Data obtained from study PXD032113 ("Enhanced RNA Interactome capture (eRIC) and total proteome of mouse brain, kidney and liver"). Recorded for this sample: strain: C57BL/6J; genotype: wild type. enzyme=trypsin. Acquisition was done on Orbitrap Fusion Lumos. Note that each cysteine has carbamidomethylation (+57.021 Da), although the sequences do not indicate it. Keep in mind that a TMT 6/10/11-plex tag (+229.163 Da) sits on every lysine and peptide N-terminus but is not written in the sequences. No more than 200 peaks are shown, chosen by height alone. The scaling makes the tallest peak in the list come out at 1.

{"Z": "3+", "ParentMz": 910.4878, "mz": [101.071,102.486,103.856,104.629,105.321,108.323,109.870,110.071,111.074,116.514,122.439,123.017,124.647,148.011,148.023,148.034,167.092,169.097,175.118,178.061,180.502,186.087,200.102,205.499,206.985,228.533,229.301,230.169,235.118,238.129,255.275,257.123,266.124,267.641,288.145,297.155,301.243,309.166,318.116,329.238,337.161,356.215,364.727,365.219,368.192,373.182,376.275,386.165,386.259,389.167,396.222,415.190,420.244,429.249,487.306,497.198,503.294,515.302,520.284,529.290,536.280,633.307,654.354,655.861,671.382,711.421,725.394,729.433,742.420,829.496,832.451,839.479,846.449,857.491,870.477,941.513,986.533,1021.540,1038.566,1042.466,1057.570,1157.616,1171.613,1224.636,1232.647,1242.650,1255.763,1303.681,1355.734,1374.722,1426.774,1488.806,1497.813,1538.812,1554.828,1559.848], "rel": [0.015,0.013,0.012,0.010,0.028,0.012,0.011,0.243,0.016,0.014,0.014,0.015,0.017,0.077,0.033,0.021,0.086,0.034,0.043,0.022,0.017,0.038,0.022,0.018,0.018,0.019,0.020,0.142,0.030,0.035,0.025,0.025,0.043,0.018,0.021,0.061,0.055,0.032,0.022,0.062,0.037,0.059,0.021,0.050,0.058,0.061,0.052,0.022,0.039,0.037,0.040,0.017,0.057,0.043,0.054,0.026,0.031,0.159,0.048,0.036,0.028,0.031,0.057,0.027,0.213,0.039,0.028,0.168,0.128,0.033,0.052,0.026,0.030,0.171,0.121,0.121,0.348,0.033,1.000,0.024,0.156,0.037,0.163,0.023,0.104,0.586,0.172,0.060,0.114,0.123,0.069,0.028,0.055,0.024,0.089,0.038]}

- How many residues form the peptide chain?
  Residue count: 25.

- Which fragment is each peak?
  175.118	y1
503.294	y4
671.382	y6
742.420	y7
870.477	y8
941.513	y9
1038.566	y10
1232.647	y12
1303.681	y13
1374.722	y14
329.238	b1
386.259	b2
515.302	b3
729.433	b5
857.491	b6
986.533	b7
1057.570	b8
1171.613	b9
1242.650	b10
1355.734	b11
1426.774	b12
1497.813	b13
1554.828	b14
846.449	b15 2+
373.182	y3-NH3
654.354	y6-NH3
725.394	y7-NH3
1021.540	y10-NH3
1157.616	y11-H2O
711.421	b5-H2O
839.479	b6-H2O
1224.636	b10-H2O
301.243	a1
487.306	a3
829.496	a6
169.097	int. PA
186.087	int. AN
200.102	int. AQ
235.118	int. HP
257.123	int. ANA
266.124	int. AGH
297.155	int. PAQ
337.161	int. AAGH
368.192	int. PAQA
386.165	int. EANA
396.222	int. PAIN
536.280	int. PAQAPA
101.071	imm. Q
110.071	imm. H
230.169	whole tag
111.074	imm. H iso1

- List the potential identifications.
    VGELTQEANALAAGHPAQAPAINTR - 99%

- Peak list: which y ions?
  y1, y4, y6, y7, y8, y9, y10, y12, y13 and y14.

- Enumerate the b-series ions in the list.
  b1, b2, b3, b5, b6, b7, b8, b9, b10, b11, b12, b13, b14 and b15.

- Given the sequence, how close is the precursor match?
  That is an error of -1.6 ppm, since the calculated m/z is 910.4893.

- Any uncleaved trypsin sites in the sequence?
  There are none.